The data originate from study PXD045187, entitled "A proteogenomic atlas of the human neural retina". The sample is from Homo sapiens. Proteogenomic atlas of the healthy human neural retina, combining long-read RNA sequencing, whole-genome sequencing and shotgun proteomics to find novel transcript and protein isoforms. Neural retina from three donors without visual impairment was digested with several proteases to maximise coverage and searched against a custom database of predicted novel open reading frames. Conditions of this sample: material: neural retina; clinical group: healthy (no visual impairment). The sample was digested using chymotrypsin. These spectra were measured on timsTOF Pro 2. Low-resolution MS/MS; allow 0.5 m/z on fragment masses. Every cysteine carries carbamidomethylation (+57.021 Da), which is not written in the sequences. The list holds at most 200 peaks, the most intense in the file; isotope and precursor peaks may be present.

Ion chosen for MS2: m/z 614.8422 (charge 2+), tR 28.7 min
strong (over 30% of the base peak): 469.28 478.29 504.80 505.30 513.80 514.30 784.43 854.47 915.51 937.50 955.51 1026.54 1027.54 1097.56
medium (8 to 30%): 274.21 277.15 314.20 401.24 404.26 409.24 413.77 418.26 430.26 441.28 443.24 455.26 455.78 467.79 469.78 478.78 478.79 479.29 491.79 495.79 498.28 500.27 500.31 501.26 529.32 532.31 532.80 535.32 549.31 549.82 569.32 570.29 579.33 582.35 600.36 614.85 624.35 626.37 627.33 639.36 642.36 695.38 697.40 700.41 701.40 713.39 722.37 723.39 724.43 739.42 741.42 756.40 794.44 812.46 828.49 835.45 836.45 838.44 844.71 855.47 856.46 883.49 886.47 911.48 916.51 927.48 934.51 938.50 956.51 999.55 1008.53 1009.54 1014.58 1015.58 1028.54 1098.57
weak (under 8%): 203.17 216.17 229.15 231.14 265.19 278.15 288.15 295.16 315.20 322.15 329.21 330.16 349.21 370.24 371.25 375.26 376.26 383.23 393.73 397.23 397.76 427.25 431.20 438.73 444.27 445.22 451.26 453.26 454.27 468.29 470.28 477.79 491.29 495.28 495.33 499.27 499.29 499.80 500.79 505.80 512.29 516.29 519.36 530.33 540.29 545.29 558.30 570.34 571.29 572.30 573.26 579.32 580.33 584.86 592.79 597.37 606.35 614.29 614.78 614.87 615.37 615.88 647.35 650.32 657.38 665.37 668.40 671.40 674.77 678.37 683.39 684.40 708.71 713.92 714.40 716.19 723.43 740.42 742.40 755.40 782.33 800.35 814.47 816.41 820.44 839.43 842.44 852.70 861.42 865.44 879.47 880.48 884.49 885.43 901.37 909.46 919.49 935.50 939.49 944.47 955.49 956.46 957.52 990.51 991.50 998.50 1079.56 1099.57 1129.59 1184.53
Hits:
1. VDVSKPDLTAAL: 0.99
Modified residues: none
Elemental formula: C54H93N13O19
Precursor error: -1.0 ppm
Matched intensity: 31%
Cleavage: one end was not made by the enzyme
Stretches of unproven order: none
Matched peaks:
- y2, 203.17
- y3, 274.21
- b3, 314.20
- y4, 375.26
- b4-H2O, 383.23
- b4, 401.24
- b9++, 478.29
- b5-NH3, 512.29
- b10++, 513.80
- b5, 529.32
- b6, 626.37
- y7, 700.41
- y7 iso1, 701.40
- b7-H2O, 723.39
- b7, 741.42
- b7 iso1, 742.40
- y8, 828.49
- b8, 854.47
- b8 iso1, 855.47
- y9, 915.51
- y9 iso1, 916.51
- b9-H2O, 937.50
- b9, 955.51
- b9 iso1, 956.46
- b10-H2O, 1008.53
- y10, 1014.58
- y10 iso1, 1015.58
- b10, 1026.54
- b10 iso1, 1027.54
- b11-H2O, 1079.56
- b11, 1097.56
- b11 iso1, 1098.57
- y11, 1129.59